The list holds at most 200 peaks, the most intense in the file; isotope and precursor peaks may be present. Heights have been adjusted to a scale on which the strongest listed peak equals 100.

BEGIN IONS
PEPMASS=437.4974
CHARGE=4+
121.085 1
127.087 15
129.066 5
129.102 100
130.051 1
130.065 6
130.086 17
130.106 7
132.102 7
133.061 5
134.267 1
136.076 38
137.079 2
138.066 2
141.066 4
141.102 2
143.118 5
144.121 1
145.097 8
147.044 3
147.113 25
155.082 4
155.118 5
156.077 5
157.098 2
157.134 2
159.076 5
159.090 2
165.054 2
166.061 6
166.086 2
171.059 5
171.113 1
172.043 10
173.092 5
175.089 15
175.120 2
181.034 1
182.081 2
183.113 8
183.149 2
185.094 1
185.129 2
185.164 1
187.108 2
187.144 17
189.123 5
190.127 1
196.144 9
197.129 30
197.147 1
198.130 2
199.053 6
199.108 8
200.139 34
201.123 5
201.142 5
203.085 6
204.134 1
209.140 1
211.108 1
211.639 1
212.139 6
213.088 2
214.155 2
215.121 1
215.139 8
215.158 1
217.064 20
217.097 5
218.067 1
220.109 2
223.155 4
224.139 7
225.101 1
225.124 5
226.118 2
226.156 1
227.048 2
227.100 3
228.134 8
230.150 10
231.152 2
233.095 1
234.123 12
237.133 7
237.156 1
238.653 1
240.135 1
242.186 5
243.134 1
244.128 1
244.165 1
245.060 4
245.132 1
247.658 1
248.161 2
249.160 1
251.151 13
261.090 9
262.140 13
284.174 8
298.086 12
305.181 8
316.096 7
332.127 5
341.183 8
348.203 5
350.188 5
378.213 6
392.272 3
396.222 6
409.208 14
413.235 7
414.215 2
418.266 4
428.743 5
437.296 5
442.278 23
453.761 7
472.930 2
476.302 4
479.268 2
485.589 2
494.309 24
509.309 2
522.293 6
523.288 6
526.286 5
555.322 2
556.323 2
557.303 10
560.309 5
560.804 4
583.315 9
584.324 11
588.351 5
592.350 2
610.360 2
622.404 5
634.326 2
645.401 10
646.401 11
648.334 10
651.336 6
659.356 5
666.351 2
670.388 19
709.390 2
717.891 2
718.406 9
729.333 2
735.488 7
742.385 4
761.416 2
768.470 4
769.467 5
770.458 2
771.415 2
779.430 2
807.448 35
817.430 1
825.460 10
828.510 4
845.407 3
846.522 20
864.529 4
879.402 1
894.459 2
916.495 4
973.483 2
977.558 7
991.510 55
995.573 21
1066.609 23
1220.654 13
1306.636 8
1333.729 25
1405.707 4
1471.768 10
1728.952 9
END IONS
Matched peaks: 147.113 is y1 +K, 262.140 is y2 +D, 409.208 is y3 +F, 522.293 is y4 +L, 651.336 is y5 +E, 779.430 is y6 +K, 894.459 is y7 +D, 991.510 is y8 +P, 560.309 is y9^2+ +K, 1220.654 is y10 +T, 1333.729 is y11 +L, 717.891 is y12^2+ +T, 129.102 is y1-H2O, 130.086 is y1-NH3, 244.128 is y2-H2O, 761.416 is y6-H2O, 224.139 is b2-H2O, 225.124 is b2-NH3, 396.222 is b4-H2O, 509.309 is b5-H2O, 610.360 is b6-H2O, 214.155 is a2
Ranking:
#1 QLATLTKPDKELFDK | 0.99
Modifications: none; Monoisotopic mass: 1745.9564 Da; Precursor mass error: +2.4 ppm; Matched intensity: 24%; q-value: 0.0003; Protein match: MACPF domain-containing protein (NEMVEDRAFT_v1g196263, A7RF41); Protein's organism: Nematostella vectensis; Measured neutral mass: 1745.960 Da; Residues the ladder does not order: Q1-A3

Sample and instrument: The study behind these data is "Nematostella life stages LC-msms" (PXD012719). The specimen is from Nematostella vectensis. Peptides were produced with trypsin as the protease. Acquisition instrument: Q Exactive. Peaks come from MaxQuant's processed lists, in which most multiply charged fragments are given as 1+.